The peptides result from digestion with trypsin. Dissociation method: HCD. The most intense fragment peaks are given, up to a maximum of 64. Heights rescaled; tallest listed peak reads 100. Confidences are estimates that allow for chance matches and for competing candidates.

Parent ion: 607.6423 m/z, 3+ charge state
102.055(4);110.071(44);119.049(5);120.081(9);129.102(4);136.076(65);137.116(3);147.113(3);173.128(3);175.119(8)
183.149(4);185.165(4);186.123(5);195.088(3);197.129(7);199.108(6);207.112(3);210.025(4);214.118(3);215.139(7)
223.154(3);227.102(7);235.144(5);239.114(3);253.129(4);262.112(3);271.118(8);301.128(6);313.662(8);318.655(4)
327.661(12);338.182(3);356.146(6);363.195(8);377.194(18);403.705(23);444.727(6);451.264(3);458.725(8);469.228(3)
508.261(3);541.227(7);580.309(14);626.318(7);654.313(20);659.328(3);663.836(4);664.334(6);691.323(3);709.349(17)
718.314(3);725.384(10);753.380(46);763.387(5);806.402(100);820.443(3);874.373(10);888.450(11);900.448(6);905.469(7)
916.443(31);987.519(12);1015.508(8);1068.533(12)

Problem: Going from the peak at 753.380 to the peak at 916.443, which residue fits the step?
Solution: The gap amounts to 163.063; the matching residue is tyrosine (Y) at residue mass 163.063.

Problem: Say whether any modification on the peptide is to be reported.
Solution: Yes, the peptide bears carbamidomethylation on C3.

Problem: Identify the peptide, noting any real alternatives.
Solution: {"RHC[Carbamidomethyl]SLVYVPEEIYR": 0.99}

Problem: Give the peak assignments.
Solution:
806.402	y6
136.076	imm. Y
753.380	b6
110.071	imm. H
916.443	b7
403.705	y6++
654.313	b5
377.194	b6++
709.349	y5
580.309	y4
1068.533	y8
327.661	b5++
987.519	a8
888.450	y7-NH3
725.384	a6
458.725	b7++
1015.508	b8
175.119	y1
271.118	b4++
905.469	y7
541.227	b4
227.102	internal-PE
197.129	internal-VP
626.318	a5
199.108	internal-PE-CO
356.146	internal-PEE
444.727	y7-NH3++
102.055	imm. E
318.655	b5-H2O++
451.264	y3
469.228	internal-PEEI
338.182	y2
508.261	b8++
262.112	b4-H2O++

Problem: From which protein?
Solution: Leucine-rich repeat-containing protein 1 (LRRC1, Q9BTT6), residues 20 to 33.